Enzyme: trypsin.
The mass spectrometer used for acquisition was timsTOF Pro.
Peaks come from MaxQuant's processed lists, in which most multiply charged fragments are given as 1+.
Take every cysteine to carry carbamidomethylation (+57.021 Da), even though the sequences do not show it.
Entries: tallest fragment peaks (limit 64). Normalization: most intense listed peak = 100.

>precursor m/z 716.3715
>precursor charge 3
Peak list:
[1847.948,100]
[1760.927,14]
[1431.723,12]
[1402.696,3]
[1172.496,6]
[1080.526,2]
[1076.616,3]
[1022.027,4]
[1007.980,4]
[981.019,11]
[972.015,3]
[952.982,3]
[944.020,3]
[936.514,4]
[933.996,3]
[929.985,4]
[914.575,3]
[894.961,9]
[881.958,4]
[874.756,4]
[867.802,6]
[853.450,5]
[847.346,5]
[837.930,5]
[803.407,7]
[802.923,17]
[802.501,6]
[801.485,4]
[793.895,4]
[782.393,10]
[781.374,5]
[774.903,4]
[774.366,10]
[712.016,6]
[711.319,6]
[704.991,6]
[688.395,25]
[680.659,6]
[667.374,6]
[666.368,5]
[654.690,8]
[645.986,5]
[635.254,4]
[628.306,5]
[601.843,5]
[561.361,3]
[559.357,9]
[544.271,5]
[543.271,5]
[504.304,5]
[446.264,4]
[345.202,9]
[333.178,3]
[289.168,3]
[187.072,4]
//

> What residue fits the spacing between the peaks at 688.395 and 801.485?
Observed 113.090, residue mass 113.084, matched to leucine or isoleucine (L/I).

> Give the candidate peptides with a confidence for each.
{"DAISGVGTDEKCLIEILASR": "99%"}

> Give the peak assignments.
446.264 = y4; 559.357 = y5; 688.395 = y6; 801.485 = y7; 914.575 = y8; 601.843 = y10 2+; 666.368 = y11 2+; 802.923 = y14 2+; 1760.927 = y16; 1847.948 = y17; 981.019 = y18 2+; 187.072 = b2; 543.271 = b6; 972.015 = y18-H2O 2+

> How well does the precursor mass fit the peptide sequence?
The theoretical value, m/z 716.3719, yields a relative error of -0.6 ppm.

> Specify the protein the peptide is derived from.
Annexin A6 (Anxa6, P14824), residues 103 to 122; the same sequence is also encoded elsewhere (other genes: 1).

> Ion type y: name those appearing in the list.
y4, y5, y6, y7, y8, y10, y11, y14, y16, y17 and y18.

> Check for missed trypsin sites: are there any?
1; cleavage was missed after K11.